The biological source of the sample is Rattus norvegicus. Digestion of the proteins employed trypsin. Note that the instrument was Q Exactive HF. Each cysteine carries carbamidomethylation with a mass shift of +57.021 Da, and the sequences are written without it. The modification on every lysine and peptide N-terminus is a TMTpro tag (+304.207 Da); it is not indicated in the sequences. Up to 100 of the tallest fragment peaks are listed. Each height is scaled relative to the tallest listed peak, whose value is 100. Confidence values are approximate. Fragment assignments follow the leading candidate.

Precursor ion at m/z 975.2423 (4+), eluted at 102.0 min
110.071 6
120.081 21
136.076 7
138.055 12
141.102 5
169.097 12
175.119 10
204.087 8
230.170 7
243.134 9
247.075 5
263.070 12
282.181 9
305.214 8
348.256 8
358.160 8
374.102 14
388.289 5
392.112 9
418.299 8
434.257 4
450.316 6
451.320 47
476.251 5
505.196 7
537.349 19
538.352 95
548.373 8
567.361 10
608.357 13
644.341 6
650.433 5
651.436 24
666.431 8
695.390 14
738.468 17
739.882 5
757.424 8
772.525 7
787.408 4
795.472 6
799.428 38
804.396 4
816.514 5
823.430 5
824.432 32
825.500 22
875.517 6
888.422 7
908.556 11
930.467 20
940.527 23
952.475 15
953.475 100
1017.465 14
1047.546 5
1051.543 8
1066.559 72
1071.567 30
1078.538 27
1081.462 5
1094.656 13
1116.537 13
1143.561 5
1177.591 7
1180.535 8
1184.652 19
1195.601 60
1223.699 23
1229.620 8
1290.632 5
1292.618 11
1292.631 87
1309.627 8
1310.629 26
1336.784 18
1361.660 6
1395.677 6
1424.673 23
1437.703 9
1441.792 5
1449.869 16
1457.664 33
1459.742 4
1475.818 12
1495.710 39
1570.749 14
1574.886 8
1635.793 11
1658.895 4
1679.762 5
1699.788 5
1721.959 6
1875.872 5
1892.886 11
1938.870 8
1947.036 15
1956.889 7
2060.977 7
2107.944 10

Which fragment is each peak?
451.320 y1, 538.352 y2, 651.436 y3, 738.468 y4, 825.500 y5, 940.527 y6, 1071.567 y7, 1184.652 y8, 1441.792 y11, 608.357 b3, 695.390 b4, 824.432 b5, 953.475 b6, 1066.559 b7, 1195.601 b8, 1310.629 b9, 1457.664 b10, 1570.749 b11, 1699.788 b12, 1177.591 b8-18, 1292.618 b9-18, 1635.793 b12-64, 141.102 int PA-28, 169.097 int PA, 243.134 int EL, 247.075 int MD, 263.070 int DM[Oxidation], 282.181 int PAI, 358.160 int LED, 374.102 int EDM[Oxidation]-18, 392.112 int EDM[Oxidation], 505.196 int LEDM[Oxidation], 120.081 immonium F, 305.214 intact tag

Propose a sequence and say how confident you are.
TTTSEELEDM[Oxidation]LESGNPAIFASGIIMDSSISK
Est. probability: 99%

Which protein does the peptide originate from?
Syntaxin-1A (Stx1a, P32851), residues 159 to 189.

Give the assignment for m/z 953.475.
m/z 953.475 is identified as b6, representing the first 6 residues (TTTSEE), charge 1+.

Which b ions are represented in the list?
b3, b4, b5, b6, b7, b8, b9, b10, b11 and b12.

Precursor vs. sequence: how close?
Theoretical m/z 975.2425; mass error -0.2 ppm.